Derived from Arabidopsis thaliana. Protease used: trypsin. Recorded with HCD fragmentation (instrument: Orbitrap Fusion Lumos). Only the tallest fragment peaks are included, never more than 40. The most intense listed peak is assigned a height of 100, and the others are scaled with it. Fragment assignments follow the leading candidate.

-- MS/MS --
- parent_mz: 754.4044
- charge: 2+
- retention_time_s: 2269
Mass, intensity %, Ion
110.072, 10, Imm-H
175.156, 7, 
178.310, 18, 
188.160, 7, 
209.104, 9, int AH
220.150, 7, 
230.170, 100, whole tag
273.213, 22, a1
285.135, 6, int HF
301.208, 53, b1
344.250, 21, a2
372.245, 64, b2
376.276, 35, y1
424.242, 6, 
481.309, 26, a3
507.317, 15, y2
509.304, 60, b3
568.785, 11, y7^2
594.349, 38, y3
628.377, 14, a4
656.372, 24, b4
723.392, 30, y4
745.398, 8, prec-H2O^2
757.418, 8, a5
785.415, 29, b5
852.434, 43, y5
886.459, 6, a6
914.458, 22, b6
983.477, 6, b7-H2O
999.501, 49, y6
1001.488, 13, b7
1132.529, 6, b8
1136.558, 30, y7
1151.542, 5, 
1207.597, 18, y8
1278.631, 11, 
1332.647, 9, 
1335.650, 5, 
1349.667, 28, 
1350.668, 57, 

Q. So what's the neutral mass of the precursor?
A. The neutral mass is 1506.794 Da, from (m/z − 1.00728) × 2.

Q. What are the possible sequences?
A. (tmt)-AAHFEESMK(tmt)
Confidence: 99%